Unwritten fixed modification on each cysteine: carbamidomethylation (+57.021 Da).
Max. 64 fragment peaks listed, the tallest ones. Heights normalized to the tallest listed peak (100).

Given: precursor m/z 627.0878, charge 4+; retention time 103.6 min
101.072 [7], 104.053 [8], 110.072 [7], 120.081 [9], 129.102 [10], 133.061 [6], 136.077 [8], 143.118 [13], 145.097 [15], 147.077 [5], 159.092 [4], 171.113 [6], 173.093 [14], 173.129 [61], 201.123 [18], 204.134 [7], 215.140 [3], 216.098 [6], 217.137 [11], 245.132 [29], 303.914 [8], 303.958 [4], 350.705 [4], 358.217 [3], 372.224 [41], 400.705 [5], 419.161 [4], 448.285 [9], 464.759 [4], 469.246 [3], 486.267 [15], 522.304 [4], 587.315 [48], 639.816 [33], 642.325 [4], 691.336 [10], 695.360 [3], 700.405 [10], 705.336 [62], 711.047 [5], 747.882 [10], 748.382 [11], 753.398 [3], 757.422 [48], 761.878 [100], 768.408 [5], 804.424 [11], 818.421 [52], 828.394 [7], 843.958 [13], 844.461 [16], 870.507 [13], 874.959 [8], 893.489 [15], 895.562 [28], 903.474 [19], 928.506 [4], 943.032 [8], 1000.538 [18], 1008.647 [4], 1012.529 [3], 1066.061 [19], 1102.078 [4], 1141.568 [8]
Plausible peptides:
- LARDEGWLAEHMLILGITNPAGK, firm
Formula: C112H181N31O32S
Calculated mass: 2504.3210 Da
Precursor error: +0.5 ppm
Explained intensity: 61%
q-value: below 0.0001
Species: Mus musculus
Precursor neutral mass: 2504.322 Da
Order not shown by the fragments: L1-G6, L8-A9, P20-A21, G22-K23
Assigned peaks: 204.134 = y2, 372.224 = y4, 486.267 = y5, 587.315 = y6, 700.405 = y7, 350.705 = y7++, 757.422 = y8, 870.507 = y9, 642.325 = b6, 828.394 = b7, 1012.529 = b9, 1141.568 = b10, 639.816 = b11++, 705.336 = b12++, 761.878 = b13++, 818.421 = b14++, 874.959 = b15++, 903.474 = b16++, 129.102 = y1-H2O, 469.246 = y5-NH3, 143.118 = internal LG-CO, 171.113 = internal LG, 215.140 = internal IT, 216.098 = internal TN, 217.137 = internal ML-CO, 245.132 = internal ML, 358.217 = internal MLI, 104.053 = immonium M, 110.072 = immonium H, 159.092 = immonium W

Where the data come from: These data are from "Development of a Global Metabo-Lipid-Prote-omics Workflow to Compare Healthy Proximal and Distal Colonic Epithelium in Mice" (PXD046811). The specimen is from Mus musculus. For digestion, trypsin was used. Spectra from Q Exactive HF-X, fragmentation method HCD.